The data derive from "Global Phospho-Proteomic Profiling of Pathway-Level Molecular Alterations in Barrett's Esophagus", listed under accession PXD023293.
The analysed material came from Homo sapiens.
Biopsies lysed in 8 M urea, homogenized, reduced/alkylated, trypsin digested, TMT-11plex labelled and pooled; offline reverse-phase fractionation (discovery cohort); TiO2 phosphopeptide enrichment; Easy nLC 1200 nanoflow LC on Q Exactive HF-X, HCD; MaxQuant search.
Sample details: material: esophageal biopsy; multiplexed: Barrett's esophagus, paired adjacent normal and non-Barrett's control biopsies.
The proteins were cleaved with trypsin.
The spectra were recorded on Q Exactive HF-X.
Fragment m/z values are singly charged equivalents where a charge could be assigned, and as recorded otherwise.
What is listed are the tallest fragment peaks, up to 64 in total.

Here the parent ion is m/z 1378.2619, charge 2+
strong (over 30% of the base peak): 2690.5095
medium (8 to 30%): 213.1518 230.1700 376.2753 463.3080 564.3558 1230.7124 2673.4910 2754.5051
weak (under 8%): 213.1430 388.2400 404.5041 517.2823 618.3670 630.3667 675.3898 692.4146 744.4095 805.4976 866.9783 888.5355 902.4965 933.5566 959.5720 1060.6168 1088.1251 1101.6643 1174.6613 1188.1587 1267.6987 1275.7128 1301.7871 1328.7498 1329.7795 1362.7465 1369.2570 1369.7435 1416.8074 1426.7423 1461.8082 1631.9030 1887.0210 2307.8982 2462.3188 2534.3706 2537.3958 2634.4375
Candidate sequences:
#1 [+229.1629]-SAELNK[+229.1629]EVSTNTAM[+15.9949]IQTSK[+229.1629] - near certain, 99%
Modified residues: a TMT 6/10/11-plex tag on the N-terminus, a TMT 6/10/11-plex tag on K6, oxidation on M14 and a TMT 6/10/11-plex tag on K19 | Calculated mass: 2754.5042 Da | Precursor mass error: +1.8 ppm | Explained intensity: 42% | Backbone bonds with an ion: 16 of 18 | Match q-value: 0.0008 | Source protein: Keratin, type I cytoskeletal 13 (KRT13, P13646) | Location: 300-318 | Species: Homo sapiens | Residues whose order the peaks leave open: S1-A2, T10-N11
Assignments: 376.28 y1, 463.31 y2, 564.36 y3, 692.41 y4, 805.50 y5, 1426.74 y11, 388.24 b2, 517.28 b3, 630.37 b4, 744.41 b5, 1101.66 b6, 1230.71 b7, 1329.78 b8, 1416.81 b9, 1631.90 b11, 866.98 b12 2+, 902.50 b13 2+, 675.39 y4-NH3, 888.54 y6-CH4SO, 959.57 y7-CH4SO, 1060.62 y8-CH4SO, 1174.66 y9-CH4SO, 1275.71 y10-CH4SO, 1362.75 y11-CH4SO, 1461.81 y12-CH4SO, 1887.02 b14-CH4SO, 1301.79 a8, 1369.26 p-H2O 2+, 1369.74 p-NH3 2+, 230.17 tag ion